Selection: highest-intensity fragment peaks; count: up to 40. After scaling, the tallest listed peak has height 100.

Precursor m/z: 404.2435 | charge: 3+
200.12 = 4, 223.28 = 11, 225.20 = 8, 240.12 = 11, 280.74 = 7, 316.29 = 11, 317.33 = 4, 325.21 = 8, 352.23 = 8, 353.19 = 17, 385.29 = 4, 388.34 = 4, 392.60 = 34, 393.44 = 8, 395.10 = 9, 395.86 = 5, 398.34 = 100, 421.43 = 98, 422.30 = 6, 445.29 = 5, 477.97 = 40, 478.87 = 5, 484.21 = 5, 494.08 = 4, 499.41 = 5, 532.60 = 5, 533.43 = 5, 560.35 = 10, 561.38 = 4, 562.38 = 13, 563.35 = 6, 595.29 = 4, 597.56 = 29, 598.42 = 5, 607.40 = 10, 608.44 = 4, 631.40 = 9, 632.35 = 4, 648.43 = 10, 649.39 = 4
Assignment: QQLPLADGLKK
Match confidence: 0.99
PTMs: none
Elemental formula: C54H95N15O16
Precursor mass error: +0.5 ppm
Matched intensity: 65%
Bonds covered: 6 of 10
Source protein: Uncharacterized protein (CHLRE_16g656250v5, A8J8G5)
Taxon: Chlamydomonas reinhardtii
Residues whose order the peaks leave open: P4-L5, L9-K11
Peaks accounted for:
- 388.34: y3 +LKK
- 445.29: y4 +G
- 223.28: y4++
- 560.35: y5 +D
- 280.74: y5++
- 631.40: y6 +A
- 316.29: y6++
- 421.43: y8++ +PL
- 477.97: y9++ +L
- 240.12: b2-NH3
- 352.23: b3-H2O
- 353.19: b3-NH3
- 562.38: b5-H2O
- 398.34: p-H2O+++
- 561.38: y5 M+1
- 632.35: y6 M+1

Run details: The specimen is from Chlamydomonas reinhardtii. Conditions of this sample: run type: fraction series; strain: UTEX 2337 (cell wall-less); material: whole cells; extract: nuclear extract (CelLytic PN kit); method: size exclusion fractionation (BioSep-SEC-s4000), Orbitrap Fusion; fraction: 27. Proteins were digested with trypsin. The fragment scans are low resolution (about ±0.5 m/z).